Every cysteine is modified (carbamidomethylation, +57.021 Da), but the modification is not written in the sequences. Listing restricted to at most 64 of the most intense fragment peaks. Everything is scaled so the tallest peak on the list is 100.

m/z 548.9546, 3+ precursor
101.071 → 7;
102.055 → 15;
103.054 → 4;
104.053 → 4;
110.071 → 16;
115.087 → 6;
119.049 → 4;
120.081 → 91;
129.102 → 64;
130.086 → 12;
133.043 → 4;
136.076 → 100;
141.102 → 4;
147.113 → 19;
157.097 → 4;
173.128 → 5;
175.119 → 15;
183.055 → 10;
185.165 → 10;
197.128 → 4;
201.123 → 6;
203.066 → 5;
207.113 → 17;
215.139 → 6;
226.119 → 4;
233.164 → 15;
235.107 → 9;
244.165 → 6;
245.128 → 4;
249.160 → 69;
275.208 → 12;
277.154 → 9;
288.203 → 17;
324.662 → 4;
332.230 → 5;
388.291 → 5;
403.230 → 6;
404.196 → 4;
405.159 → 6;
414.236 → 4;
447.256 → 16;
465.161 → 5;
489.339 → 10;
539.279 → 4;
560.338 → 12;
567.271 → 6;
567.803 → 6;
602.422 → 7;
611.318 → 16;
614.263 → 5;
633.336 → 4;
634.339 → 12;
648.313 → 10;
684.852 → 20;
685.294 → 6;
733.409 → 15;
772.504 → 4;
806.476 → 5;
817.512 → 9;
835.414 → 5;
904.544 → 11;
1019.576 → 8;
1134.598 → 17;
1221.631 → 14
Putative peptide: YIFSDDSSQLTIKK
Est. probability: 0.99
Elemental formula: C74H117N17O25 | Precursor mass error: +0.8 ppm | Intensity explained: 66% | Cleavages seen: 11 of 13 | Source protein: Neural cell adhesion molecule 1 (NCAM1, P13591) | Taxon: Homo sapiens | Observed mass: 1643.842 Da
Explained peaks:
immonium Q 101.071
immonium F 120.081
y1-18 129.102
y1-17 130.086
immonium Y 136.076
y1 147.113
internal LT-18 197.128
internal SD 203.066
internal FS-28 207.113
internal LT 215.139
internal FS 235.107
a2 249.160
y2 275.208
b2 277.154
y3 388.291
internal FSDD 465.161
y4 489.339
y10^2+ 567.803
y5 602.422
y11^2+ 611.318
y12^2+ 684.852
y7 817.512
y8 904.544
y9 1019.576
y10 1134.598
y11 1221.631

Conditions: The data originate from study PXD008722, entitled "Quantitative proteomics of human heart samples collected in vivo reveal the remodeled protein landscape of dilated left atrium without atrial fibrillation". The sample under study is from Homo sapiens. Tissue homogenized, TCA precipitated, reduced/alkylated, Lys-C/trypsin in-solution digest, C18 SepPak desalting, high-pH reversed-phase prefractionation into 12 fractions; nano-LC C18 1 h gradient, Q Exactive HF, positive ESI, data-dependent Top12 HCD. Recorded for this sample: material: right atrium biopsy; clinical group: mitral valve regurgitation; fraction: 11. The peptides result from digestion with trypsin. The fragments were produced by HCD.